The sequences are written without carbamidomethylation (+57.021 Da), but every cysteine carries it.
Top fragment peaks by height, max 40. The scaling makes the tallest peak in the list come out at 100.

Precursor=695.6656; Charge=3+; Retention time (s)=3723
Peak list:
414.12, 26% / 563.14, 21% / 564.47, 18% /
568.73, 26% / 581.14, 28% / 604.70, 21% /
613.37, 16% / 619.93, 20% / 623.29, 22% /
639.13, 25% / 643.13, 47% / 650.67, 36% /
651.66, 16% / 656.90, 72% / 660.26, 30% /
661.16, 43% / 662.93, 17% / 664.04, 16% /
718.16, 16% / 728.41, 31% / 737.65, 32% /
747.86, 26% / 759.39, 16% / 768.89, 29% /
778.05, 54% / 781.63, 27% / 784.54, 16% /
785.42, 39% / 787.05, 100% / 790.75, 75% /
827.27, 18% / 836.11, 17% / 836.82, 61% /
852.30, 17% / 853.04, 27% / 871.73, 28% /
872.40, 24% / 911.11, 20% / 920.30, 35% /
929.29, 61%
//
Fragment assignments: b4 at 414.12 | b11++ at 604.70 | y18+++ at 619.93 | b19+++ at 656.90 | y14++ at 737.65 | y15++ at 787.05 | y16++ at 836.82 | b17++ at 852.30 | y17++ at 872.40 | y18++ at 929.29
Shortlist:
1. DLNAVVYHHGTSASGGHYTV	90%
Molecular formula: C91H133N27O30 | Theoretical neutral mass: 2083.9712 Da | Precursor mass error: +1.8 ppm | Share of listed intensity explained: 34% | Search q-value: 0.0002 | Source protein: Probable ubiquitin carboxyl-terminal hydrolase 3 (ubp3, O94269) | Location: 437-456 | Species: Schizosaccharomyces pombe | Precursor neutral mass: 2083.975 Da

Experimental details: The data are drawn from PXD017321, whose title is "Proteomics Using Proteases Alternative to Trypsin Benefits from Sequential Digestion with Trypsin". Species of origin: Schizosaccharomyces pombe OY26. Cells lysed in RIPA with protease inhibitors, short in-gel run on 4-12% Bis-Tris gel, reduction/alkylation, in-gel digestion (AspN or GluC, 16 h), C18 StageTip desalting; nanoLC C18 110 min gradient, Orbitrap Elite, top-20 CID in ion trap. Sample details: strain: oy26; material: whole cell lysate; extract: in-gel digest with AspN. The protein sample was treated with Asp-N for digestion. The instrument in this experiment was LTQ Orbitrap Elite; ions were fragmented by CID. The fragment scans are low resolution (about ±0.5 m/z).